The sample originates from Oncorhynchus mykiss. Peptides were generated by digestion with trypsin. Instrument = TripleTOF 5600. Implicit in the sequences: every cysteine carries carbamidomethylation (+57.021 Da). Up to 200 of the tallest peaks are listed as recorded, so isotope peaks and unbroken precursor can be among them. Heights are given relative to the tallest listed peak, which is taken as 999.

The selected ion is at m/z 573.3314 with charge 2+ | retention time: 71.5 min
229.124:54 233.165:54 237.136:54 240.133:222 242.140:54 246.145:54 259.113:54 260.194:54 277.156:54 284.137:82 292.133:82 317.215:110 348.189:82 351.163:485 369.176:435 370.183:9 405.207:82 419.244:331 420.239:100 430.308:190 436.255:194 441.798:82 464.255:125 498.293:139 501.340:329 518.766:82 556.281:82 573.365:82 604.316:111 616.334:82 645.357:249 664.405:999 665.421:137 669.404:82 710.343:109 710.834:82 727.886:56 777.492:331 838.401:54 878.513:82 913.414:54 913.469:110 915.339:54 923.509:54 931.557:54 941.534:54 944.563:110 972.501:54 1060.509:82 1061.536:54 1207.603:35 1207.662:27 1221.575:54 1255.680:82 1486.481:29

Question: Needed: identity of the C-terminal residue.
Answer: It is lysine (K).

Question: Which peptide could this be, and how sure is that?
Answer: (pyro)-QGVTLYAIGIK
P(correct): 99%

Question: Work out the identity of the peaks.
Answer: 240.13 a(3), 260.19 y(2), 277.16 int. LY, 317.22 y(3), 348.19 int. LYA, 351.16 b(4)-H2O, 369.18 b(4), 370.18 b(4) isotope, 430.31 y(4), 464.26 b(5)-H2O, 501.34 y(5), 664.41 y(6), 777.49 y(7)